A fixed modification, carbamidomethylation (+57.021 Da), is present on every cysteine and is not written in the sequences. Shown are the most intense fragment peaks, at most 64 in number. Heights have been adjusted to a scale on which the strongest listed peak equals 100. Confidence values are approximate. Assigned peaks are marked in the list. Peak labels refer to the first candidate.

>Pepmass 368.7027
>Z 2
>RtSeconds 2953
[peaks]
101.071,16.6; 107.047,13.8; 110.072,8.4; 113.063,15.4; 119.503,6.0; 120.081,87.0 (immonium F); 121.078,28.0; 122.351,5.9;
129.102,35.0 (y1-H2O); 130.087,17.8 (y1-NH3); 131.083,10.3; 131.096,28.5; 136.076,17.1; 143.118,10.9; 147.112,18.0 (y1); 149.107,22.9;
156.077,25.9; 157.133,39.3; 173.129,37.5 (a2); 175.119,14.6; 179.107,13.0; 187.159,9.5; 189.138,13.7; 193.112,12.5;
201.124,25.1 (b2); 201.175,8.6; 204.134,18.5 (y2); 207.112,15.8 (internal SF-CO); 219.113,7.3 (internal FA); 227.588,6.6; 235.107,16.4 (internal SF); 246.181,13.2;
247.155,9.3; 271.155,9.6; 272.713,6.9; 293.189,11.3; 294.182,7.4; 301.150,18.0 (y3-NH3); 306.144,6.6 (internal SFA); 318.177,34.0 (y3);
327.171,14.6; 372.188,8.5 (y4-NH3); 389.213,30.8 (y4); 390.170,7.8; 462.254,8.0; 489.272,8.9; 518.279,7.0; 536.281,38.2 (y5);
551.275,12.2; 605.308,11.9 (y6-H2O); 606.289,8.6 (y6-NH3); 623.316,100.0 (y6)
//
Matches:
#1 ISFANGK, confident
Molecular formula: C33H53N9O10
Calculated monoisotopic mass: 735.3915 Da
Bonds covered: 6 of 6
Protein's organism: Physcomitrium patens

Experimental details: Material from Physcomitrium patens was analysed. Cleaved with trypsin. Peptides were fragmented with HCD and the spectra were recorded on Q Exactive.